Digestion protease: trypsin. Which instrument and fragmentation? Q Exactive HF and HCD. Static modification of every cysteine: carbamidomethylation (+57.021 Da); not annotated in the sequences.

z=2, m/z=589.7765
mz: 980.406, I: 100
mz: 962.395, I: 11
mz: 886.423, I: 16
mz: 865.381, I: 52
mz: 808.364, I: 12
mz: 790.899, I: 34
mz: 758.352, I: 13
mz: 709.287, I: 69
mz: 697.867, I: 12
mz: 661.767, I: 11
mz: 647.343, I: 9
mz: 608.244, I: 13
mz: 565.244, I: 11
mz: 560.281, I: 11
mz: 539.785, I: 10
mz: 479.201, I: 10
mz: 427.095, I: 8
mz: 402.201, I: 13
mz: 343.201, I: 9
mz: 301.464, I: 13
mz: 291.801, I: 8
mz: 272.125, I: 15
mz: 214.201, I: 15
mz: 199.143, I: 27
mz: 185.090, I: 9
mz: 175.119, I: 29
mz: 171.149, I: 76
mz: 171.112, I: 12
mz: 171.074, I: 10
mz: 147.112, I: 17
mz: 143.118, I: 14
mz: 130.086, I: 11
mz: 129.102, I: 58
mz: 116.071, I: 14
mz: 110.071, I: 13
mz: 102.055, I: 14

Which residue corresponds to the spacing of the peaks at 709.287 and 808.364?
Gap: 99.077 | Match: valine (V) | Residue mass: 99.068

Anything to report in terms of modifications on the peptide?
No reportable modification.

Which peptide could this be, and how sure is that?
VVDGVTECSGR [almost certain]

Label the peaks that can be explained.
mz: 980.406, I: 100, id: y(9)
mz: 962.395, I: 11, id: y(9)-18
mz: 886.423, I: 16, id: ?
mz: 865.381, I: 52, id: y(8)
mz: 808.364, I: 12, id: y(7)
mz: 790.899, I: 34, id: ?
mz: 758.352, I: 13, id: ?
mz: 709.287, I: 69, id: y(6)
mz: 697.867, I: 12, id: ?
mz: 661.767, I: 11, id: ?
mz: 647.343, I: 9, id: ?
mz: 608.244, I: 13, id: y(5)
mz: 565.244, I: 11, id: ?
mz: 560.281, I: 11, id: ?
mz: 539.785, I: 10, id: ?
mz: 479.201, I: 10, id: y(4)
mz: 427.095, I: 8, id: ?
mz: 402.201, I: 13, id: ?
mz: 343.201, I: 9, id: ?
mz: 301.464, I: 13, id: ?
mz: 291.801, I: 8, id: ?
mz: 272.125, I: 15, id: internal VDG
mz: 214.201, I: 15, id: ?
mz: 199.143, I: 27, id: b(2)
mz: 185.090, I: 9, id: ?
mz: 175.119, I: 29, id: y(1)
mz: 171.149, I: 76, id: a(2)
mz: 171.112, I: 12, id: ?
mz: 171.074, I: 10, id: ?
mz: 147.112, I: 17, id: ?
mz: 143.118, I: 14, id: ?
mz: 130.086, I: 11, id: ?
mz: 129.102, I: 58, id: ?
mz: 116.071, I: 14, id: ?
mz: 110.071, I: 13, id: ?
mz: 102.055, I: 14, id: immonium E

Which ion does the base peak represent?
It is y(9) at m/z 980.406: the last 9 residues (DGVTECSGR), charge 1+.